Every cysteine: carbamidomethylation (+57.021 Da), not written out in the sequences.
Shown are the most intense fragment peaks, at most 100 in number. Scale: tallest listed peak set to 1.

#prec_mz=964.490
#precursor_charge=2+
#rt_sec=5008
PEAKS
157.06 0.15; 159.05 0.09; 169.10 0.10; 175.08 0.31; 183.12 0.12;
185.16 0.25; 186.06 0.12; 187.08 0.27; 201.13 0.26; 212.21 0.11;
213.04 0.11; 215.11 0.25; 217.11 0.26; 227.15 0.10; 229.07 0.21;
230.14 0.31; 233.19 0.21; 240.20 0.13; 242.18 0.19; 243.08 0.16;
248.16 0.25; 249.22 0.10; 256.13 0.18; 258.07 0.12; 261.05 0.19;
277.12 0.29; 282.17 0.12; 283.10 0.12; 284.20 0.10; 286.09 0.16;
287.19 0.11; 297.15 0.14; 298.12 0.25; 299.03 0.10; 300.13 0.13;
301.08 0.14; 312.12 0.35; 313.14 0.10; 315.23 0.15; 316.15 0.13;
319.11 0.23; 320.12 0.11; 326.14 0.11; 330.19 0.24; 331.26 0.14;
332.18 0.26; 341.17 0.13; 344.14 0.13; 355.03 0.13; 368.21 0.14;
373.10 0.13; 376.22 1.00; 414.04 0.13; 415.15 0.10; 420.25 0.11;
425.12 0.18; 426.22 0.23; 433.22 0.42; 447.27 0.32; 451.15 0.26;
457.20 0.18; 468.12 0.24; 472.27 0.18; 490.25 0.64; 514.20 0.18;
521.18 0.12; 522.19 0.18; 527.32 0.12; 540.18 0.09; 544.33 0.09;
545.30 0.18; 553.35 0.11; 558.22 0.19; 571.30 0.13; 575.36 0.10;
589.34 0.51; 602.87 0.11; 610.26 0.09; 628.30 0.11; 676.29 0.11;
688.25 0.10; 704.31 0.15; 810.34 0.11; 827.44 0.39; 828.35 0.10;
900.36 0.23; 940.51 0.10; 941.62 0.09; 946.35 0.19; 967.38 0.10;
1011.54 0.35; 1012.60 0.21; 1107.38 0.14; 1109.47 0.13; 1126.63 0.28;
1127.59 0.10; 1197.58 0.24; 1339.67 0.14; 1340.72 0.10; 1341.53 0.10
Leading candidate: GVDTTDAAAN[Deamidated]AIPAAQTLAR
Est. probability: 85%
PTMs: deamidation on N10
Calculated monoisotopic mass: 1926.9647 Da
Intensity explained: 21%
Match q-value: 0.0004
Protein: Hydroxyethylthiazole kinase (thiM, P76423)
Position in protein: 143-162
Residues the ladder does not order: G1-V2, D3-T4, T5-D6, P13-A19
Peak assignments: {"157.06": "b2", "175.08": "y1", "229.07": "y2-NH3", "341.17": "y3-H2O", "355.03": "b4-H2O", "373.10": "b4", "571.30": "y5-NH3 or b6-H2O", "589.34": "b6", "827.44": "y8", "828.35": "y8 iso1", "900.36": "b10-NH3", "940.51": "y9", "1011.54": "y10", "1012.60": "y10 iso1", "1126.63": "y11", "1127.59": "y11 iso1", "1197.58": "y12", "1339.67": "y14", "1340.72": "y14 iso1"}

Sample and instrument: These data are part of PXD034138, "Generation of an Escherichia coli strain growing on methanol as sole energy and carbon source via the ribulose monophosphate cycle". Sampled organism(s): Escherichia coli. Conditions of this sample: material: cells. Proteins were proteolysed with trypsin. MS used: Orbitrap Fusion Lumos. Fragments were measured at unit resolution, so match them within 0.5 m/z.